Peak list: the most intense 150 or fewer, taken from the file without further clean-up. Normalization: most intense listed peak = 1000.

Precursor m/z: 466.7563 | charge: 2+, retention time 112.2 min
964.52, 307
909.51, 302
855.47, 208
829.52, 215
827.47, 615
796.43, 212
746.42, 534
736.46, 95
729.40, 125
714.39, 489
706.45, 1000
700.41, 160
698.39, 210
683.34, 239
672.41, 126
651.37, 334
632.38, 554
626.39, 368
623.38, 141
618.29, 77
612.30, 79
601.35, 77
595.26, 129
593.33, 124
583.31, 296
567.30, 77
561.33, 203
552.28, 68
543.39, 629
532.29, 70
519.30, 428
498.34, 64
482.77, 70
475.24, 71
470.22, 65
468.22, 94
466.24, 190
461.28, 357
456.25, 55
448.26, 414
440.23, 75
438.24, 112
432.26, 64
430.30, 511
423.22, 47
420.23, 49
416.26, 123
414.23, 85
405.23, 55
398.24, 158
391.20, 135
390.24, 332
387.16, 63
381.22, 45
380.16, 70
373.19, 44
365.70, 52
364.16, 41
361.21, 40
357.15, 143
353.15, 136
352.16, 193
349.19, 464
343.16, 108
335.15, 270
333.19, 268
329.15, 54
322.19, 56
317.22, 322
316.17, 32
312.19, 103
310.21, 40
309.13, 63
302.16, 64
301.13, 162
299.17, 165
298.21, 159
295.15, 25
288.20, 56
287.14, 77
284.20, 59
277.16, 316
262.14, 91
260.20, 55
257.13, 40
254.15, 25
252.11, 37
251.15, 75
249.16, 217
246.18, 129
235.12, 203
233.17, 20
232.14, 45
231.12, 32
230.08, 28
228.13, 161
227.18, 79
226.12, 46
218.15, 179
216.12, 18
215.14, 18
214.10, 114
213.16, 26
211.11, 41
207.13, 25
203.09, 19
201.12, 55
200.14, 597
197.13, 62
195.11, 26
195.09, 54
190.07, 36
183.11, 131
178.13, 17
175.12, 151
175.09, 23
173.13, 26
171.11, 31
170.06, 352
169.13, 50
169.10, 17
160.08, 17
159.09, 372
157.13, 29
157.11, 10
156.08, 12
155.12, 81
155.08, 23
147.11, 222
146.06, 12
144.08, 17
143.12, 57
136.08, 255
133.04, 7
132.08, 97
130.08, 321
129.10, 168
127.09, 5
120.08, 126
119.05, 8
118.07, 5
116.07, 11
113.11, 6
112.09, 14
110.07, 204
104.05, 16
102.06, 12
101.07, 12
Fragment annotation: 147.11 = y1 +K | 218.15 = y2 +A | 349.19 = y3 +M | 448.26 = y4 +V | 519.30 = y5 +A | 632.38 = y6 +L | 746.42 = y7 +N | 301.13 = b2 +WN | 129.10 = y1-H2O | 200.14 = y2-H2O | 201.12 = y2-NH3 | 729.40 = y7-NH3 | 104.05 = imm(M) | 159.09 = imm(W)
Match: WNLAVMAK [almost certain]
Molecular formula: C43H69N11O10S | Theoretical neutral mass: 931.4950 Da | Mass error: +3.3 ppm | Explained intensity: 21% | Backbone bonds with an ion: 7 of 7 | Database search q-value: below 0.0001 | Protein match: Ubiquinol-cytochrome c reductase (BN1205_082510, B9PTW7) | Residues: 60-67 | Species: Toxoplasma gondii | Neutral mass: 931.498 Da

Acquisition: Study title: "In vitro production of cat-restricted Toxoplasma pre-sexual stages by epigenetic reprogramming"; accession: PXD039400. The study covers Homo sapiens and Toxoplasma gondii RH. The sample: strain: RH AP2XII-1 mAID / AP2XI-2 mAID; material: infected human foreskin fibroblast cells; genotype: AP2XII-1 and AP2XI-2 conditional double knockdown (auxin-inducible degron); treatment: indole-3-acetic acid (AP2 depletion); time: 48 h; medium: DMEM with 10% fetal bovine serum. The proteins underwent trypsin digestion. Analysis was carried out on Q Exactive HF.